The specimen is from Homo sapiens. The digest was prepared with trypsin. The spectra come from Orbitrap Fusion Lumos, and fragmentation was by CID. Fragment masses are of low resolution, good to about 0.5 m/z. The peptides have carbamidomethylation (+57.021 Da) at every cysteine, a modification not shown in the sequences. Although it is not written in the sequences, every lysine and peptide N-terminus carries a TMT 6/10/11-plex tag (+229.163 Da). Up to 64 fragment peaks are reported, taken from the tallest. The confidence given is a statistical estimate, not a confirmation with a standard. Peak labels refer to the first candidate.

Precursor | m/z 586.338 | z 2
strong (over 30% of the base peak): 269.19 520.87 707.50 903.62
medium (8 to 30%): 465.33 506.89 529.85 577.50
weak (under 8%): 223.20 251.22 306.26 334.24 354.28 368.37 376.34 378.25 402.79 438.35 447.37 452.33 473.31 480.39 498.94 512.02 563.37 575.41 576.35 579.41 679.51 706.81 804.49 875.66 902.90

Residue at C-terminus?
Leucine or isoleucine, written L/I.

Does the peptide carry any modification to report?
No, none.

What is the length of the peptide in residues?
Residues: 8.

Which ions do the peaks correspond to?
- y2 +HL, 269.19
- y4 +PV, 465.33
- b2 +SY, 480.39
- b3 +V, 579.41
- b4 +Q, 707.50
- b5 +P, 804.49
- b6 +V, 903.62
- b7^2+ +H, 520.87
- y2-H2O, 251.22
- a2, 452.33
- a6, 875.66
- parent-H2O^2+, 577.50

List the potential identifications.
SYVQPVHL
Reliability: secure, 99%

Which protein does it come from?
GRB2-related adapter protein (GRAP, Q13588), residues 210 to 217.

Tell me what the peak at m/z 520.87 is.
At m/z 520.87 the ion is b7^2+, which denotes the first 7 residues (SYVQPVH), charge 2+.

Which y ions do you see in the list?
y2 and y4.

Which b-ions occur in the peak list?
b2, b3, b4, b5, b6 and b7.